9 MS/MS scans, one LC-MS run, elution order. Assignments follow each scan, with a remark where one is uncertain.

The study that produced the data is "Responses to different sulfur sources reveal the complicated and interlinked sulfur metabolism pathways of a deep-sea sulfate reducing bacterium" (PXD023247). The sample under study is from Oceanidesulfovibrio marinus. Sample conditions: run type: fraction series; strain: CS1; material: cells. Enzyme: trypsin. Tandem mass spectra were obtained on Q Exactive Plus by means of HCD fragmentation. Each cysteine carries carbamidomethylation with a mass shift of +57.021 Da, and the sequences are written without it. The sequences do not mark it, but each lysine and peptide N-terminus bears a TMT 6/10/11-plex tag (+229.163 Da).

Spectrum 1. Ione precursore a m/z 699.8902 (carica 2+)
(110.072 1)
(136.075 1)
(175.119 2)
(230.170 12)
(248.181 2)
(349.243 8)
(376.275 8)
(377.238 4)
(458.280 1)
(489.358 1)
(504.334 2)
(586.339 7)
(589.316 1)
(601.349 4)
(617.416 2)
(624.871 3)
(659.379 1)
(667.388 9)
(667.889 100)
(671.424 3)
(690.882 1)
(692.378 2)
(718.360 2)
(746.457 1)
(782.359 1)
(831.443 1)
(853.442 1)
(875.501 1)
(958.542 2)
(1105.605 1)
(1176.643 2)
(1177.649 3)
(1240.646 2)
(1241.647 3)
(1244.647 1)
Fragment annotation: 230.170 is cleaved tag; 349.243 is a1; 376.275 is y1; 377.238 is b1; 504.334 is y2; 589.316 is b3-CH4SO; 617.416 is y3; 667.889 is precursor-CH4SO++; 690.882 is precursor-H2O++; 718.360 is b4-CH4SO; 746.457 is y4; 782.359 is b4; 831.443 is b5-CH4SO; 875.501 is y5; 958.542 is y6-CH4SO
Likeliest peptide: FM[Oxidation]EELQK - probable
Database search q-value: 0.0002

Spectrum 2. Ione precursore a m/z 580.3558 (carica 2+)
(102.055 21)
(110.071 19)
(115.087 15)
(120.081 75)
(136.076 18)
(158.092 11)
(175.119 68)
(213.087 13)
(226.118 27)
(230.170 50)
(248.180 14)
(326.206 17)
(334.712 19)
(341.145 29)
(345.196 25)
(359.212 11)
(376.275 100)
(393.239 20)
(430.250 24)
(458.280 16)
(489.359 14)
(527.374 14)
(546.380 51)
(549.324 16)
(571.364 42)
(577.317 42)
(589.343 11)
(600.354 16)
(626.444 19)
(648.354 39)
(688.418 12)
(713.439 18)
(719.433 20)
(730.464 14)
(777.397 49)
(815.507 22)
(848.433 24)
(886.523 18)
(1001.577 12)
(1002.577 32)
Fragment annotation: 120.081 is imm F; 158.092 is y1-NH3; 175.119 is y1; 230.170 is cleaved tag; 345.196 is b1; 458.280 is b2; 571.364 is b3; 589.343 is y5; 815.507 is y7; 886.523 is b6
Likeliest peptide: DILPFAVR - secure
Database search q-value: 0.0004
Likely also present: EAFAEAPQDSFVTM[Oxidation]GIK (4+, m/z 579.56): 376.275 is y1; 430.250 is b2; 489.359 is y2; 546.380 is y3; 577.317 is b3; 648.354 is b4; 777.397 is b5; 848.433 is b6

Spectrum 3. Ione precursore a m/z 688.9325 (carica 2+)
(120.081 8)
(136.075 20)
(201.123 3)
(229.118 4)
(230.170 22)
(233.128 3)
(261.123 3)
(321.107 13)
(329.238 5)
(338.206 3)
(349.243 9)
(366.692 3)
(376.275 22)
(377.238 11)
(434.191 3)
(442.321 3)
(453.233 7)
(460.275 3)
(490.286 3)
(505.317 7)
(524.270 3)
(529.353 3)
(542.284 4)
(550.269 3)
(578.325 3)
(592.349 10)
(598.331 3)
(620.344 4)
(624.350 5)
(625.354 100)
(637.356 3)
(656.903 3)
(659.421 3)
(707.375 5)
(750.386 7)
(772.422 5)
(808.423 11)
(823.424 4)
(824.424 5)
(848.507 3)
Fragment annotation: 120.081 is imm F; 230.170 is cleaved tag; 329.238 is b1; 376.275 is y1; 442.321 is b2; 529.353 is b3; 848.507 is y5
Likeliest peptide: VLSPFIDK - probable
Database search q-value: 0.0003

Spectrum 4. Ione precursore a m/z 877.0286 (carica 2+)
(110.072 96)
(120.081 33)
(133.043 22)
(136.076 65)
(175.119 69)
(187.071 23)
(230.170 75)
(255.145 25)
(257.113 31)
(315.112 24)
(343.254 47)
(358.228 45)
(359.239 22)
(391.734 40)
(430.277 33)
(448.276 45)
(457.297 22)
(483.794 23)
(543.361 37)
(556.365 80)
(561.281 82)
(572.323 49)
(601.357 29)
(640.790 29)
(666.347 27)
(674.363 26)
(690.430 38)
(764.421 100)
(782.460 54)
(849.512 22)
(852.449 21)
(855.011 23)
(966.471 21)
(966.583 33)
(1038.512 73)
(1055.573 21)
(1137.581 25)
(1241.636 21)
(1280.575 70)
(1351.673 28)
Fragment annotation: 175.119 is y1; 230.170 is cleaved tag; 255.145 is y2-NH3; 358.228 is b1; 457.297 is b2; 572.323 is b3
Likeliest peptide: QVDVLTLTATPIPR - probable
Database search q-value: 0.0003
Likely also present: LVNPELAVFCHSGDGCNYGEGGNHFLAALR (4+, m/z 876.68): 359.239 is y3; 430.277 is y4; 543.361 is y5; 556.365 is b3; 690.430 is y6; 782.460 is b5; 966.583 is b7; 1055.573 is y10; 1241.636 is y12

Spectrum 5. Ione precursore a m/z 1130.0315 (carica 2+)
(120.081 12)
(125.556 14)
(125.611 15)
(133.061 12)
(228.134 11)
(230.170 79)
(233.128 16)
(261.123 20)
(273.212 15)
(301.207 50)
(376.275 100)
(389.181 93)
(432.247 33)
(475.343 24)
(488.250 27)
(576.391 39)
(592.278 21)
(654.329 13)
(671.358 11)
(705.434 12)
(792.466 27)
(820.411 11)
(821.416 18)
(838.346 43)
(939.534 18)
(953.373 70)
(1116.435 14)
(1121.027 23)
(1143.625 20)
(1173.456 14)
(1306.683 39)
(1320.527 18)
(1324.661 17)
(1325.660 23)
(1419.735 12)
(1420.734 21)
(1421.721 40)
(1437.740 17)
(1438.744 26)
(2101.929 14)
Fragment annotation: 120.081 is imm F; 230.170 is cleaved tag; 273.212 is a1; 301.207 is b1; 376.275 is y1; 432.247 is b2; 475.343 is y2; 576.391 is y3; 592.278 is b3; 705.434 is y4; 792.466 is y5; 838.346 is b5; 939.534 is y6; 953.373 is b6; 1116.435 is b7; 1121.027 is precursor-H2O++; 1143.625 is y8; 1173.456 is b8; 1306.683 is y9; 1320.527 is b9; 1421.721 is y10
Likeliest peptide: AMCMDDYGFFSETVK - secure
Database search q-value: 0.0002

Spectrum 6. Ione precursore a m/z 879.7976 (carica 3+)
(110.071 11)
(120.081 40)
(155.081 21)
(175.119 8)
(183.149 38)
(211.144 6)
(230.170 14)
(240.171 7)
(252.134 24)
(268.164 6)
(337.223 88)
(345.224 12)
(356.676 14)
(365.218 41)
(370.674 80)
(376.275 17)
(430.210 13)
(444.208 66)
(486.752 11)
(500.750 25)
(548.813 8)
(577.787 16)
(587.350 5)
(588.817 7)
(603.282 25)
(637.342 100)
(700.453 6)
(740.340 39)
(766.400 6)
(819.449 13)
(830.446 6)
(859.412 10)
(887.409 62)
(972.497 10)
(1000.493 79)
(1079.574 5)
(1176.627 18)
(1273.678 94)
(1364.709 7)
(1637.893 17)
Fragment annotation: 110.071 is imm H; 120.081 is imm F; 155.081 is int(PG); 175.119 is y1; 183.149 is int(IP-CO); 211.144 is int(IP); 230.170 is cleaved tag; 252.134 is int(PGP); 268.164 is int(IPG); 345.224 is y3; 365.218 is int(IPGP); 370.674 is b4++; 444.208 is b5++; 500.750 is b6++; 577.787 is b8++; 587.350 is y5; 588.817 is y10++; 603.282 is b3; 637.342 is y11++; 740.340 is b4; 819.449 is y15++; 859.412 is a5; 887.409 is b5; 972.497 is a6; 1000.493 is b6; 1079.574 is y9; 1176.627 is y10; 1273.678 is y11; 1364.709 is b10; 1637.893 is y15
Likeliest peptide: EEDHFIPGPIPPTVYEIEGIR - secure
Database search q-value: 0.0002

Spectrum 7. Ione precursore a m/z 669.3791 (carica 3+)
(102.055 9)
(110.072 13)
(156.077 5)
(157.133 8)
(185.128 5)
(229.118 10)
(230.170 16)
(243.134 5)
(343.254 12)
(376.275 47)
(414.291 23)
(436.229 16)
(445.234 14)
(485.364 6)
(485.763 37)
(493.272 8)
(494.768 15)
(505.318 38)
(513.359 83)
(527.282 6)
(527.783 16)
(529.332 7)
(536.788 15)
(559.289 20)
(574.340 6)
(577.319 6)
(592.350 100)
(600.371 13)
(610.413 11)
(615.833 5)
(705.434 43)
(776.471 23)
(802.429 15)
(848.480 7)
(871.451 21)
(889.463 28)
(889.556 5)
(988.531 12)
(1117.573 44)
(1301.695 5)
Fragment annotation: 102.055 is imm E; 157.133 is int(LA-CO); 185.128 is int(LA); 229.118 is int(VE); 230.170 is cleaved tag; 243.134 is int(EL); 376.275 is y1; 493.272 is y12+++; 505.318 is y2; 529.332 is b2; 574.340 is y3-H2O; 592.350 is y3; 600.371 is b3; 705.434 is y4; 776.471 is y5; 802.429 is b5; 871.451 is b6-H2O; 889.463 is b6; 889.556 is y6; 988.531 is b7; 1117.573 is b8; 1301.695 is b10
Likeliest peptide: WLASDSVELAISEK - secure
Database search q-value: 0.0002

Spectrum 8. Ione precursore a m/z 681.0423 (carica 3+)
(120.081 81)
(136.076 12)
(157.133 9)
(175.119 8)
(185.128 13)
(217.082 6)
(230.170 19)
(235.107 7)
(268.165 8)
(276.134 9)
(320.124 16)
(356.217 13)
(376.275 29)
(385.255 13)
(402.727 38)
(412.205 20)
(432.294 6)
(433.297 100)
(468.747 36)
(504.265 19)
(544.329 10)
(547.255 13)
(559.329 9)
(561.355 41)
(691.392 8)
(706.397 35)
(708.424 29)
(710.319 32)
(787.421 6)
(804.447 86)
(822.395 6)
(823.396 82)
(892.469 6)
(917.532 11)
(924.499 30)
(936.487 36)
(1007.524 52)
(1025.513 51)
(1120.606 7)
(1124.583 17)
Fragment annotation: 120.081 is imm F; 175.119 is y1; 230.170 is cleaved tag; 320.124 is int(FGD); 385.255 is y3; 402.727 is y7++; 559.329 is b3; 706.397 is b4; 787.421 is y7-NH3; 804.447 is y7; 892.469 is b6-H2O; 917.532 is y8; 1025.513 is b7; 1124.583 is b8
Likeliest peptide: LDTFFGDVLPANHPLR - probable
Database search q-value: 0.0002
Likely also present: SDDYLIAITDFQGK (3+, m/z 682.04): 376.275 is y1; 433.297 is y2; 547.255 is b3; 561.355 is y3; 708.424 is y4; 710.319 is b4; 924.499 is y6; 936.487 is b6; 1007.524 is b7; 1120.606 is b8

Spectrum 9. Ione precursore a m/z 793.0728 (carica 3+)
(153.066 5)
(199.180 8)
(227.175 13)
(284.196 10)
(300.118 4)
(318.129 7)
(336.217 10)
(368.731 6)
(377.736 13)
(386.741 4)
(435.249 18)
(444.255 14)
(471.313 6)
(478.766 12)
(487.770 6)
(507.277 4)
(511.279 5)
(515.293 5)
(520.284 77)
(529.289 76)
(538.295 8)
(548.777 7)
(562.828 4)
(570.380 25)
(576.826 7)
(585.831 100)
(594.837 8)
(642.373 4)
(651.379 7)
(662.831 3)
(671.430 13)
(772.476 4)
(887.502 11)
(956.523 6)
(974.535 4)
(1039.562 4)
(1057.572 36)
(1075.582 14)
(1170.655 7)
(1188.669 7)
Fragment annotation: 548.777 is b8++; 662.831 is b10++
Likeliest peptide: IVDETGHDLDSTLLSM[Oxidation]VMR - outside chance; alternatively IVDETGHDLDSTLLSMVM[Oxidation]R - outside chance; alternatively ERLEENIATTRANM[Oxidation]EAQR - outside chance